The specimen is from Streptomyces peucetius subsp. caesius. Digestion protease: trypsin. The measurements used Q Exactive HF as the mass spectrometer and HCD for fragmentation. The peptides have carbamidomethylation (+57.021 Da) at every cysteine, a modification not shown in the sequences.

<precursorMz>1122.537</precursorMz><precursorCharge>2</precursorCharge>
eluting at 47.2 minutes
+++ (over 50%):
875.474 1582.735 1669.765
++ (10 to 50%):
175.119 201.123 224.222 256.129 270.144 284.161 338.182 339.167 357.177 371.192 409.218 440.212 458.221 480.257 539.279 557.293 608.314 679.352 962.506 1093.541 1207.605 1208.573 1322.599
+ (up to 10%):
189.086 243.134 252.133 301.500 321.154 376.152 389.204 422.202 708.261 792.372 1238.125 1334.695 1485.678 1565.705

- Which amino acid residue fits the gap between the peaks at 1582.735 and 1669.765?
  Gap 87.030: serine (S), residue mass 87.032.

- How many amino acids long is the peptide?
  A total of 21 residues.

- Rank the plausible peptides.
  {"TSLSSVSPYDNMSPVAQAAYR": "confident"}

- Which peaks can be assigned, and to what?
  y14 1582.735, y15 1669.765, y8 875.474, y9 962.506, y6 679.352, b3-H2O 284.161, y4 480.257, y5 608.314, y1 175.119, y3 409.218, b5-H2O 458.221, b6-H2O 557.293, b4-H2O 371.192, y10 1093.541, internal SL 201.123, y2 338.182, b15 1565.705, y2-NH3 321.154, b2 189.086, y13 1485.678, internal PYD 376.152, b4 389.204, internal PYDNMS 708.261

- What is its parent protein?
  Gamma-glutamyl phosphate reductase (proA, A0ABY6I536), residues 2 to 22.